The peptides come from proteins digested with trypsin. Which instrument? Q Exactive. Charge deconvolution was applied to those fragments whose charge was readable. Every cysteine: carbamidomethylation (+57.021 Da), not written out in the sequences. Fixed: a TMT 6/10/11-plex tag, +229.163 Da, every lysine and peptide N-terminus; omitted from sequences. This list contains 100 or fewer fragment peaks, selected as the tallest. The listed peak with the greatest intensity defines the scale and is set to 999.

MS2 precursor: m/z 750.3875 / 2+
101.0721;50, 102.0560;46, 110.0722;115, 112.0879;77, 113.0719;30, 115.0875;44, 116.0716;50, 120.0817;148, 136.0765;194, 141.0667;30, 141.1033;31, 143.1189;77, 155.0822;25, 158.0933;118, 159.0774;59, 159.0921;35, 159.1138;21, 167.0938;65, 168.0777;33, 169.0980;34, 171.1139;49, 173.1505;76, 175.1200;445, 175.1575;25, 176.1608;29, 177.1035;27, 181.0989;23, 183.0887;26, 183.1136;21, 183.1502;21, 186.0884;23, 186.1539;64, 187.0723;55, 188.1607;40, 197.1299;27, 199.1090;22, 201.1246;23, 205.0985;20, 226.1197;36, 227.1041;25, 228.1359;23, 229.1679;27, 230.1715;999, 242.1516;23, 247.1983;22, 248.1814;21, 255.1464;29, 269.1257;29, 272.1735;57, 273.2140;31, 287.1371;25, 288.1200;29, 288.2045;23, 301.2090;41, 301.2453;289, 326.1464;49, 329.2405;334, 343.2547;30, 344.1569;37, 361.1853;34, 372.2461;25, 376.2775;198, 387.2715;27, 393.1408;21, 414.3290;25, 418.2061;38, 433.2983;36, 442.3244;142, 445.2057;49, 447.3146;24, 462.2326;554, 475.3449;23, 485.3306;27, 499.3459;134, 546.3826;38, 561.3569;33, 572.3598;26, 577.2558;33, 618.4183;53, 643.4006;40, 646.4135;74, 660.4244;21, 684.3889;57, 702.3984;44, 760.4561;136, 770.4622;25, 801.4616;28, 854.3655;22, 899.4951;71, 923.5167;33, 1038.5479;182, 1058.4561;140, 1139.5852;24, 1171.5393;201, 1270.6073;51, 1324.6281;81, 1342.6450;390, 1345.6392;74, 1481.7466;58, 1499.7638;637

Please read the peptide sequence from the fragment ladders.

The precursor, m/z 750.3875 with charge state 2+, has neutral mass 1498.760 Da.

We read the y series from the C-terminus, starting from water plus a proton (19.018):
y1 175.1200: +156.1022 = R
y ion 361.1853: +186.0653 = a gap, perhaps W, or A + D, or E + G
y ion 462.2326: +101.0473 = T
y ion 577.2558: +115.0232 = D
y ion 854.3655: +277.1097 = a gap, perhaps N + Y
y ion 1058.4561: +204.0906 = a gap, perhaps F + G
y ion 1171.5393: +113.0832 = L/I
Last y -> MH+ (whole peptide): 328.23 = V with the terminal +229.16

Starting from a proton (1.007), the b series reads from the N-terminus:
b1 329.2405: +328.2332 = V with the terminal +229.16
b2 442.3244: +113.0839 = L/I
b3 499.3459: +57.0215 = G
b4 646.4135: +147.0676 = F
b5 760.4561: +114.0426 = N
b6 923.5167: +163.0606 = Y
b7 1038.5479: +115.0312 = D
b8 1139.5852: +101.0373 = T
How far from the last b ion to MH+ minus water? 342.17 = a gap, perhaps R + W

Reading, N- to C-terminus: VLGFNYDT<186.0653>R (unresolved stretches are given as masses). L stands for leucine or isoleucine, which have the same mass.

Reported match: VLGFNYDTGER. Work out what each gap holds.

186.0653: GE, 186.064 by calculation
The whole peptide comes to 1498.762 Da, against 1498.760 measured.

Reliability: firm
What each peak is: immonium E (102.0560) | immonium R-NH3 (112.0879) | immonium F (120.0817) | immonium Y (136.0765) | internal TG-H2O (141.0667) | internal LG-CO (143.1189) | y1-NH3 (158.0933) | internal TG (159.0774) | internal LG (171.1139) | y1 (175.1200) | internal GF-CO (177.1035) | internal GE (187.0723) | internal GF (205.0985) | whole tag (230.1715) | y2-NH3 (287.1371) | internal TGE (288.1200) | a1 (301.2453) | b1 (329.2405) | y3-NH3 (344.1569) | y3 (361.1853) | internal NYD (393.1408) | a2 (414.3290) | b2 (442.3244) | y4-NH3 (445.2057) | y4 (462.2326) | b3 (499.3459) | y5 (577.2558) | a4 (618.4183) | b4 (646.4135) | b5 (760.4561) | y7 (854.3655) | b6 (923.5167) | b7 (1038.5479) | y9 (1058.4561) | b8 (1139.5852) | y10 (1171.5393) | precursor (1499.7638)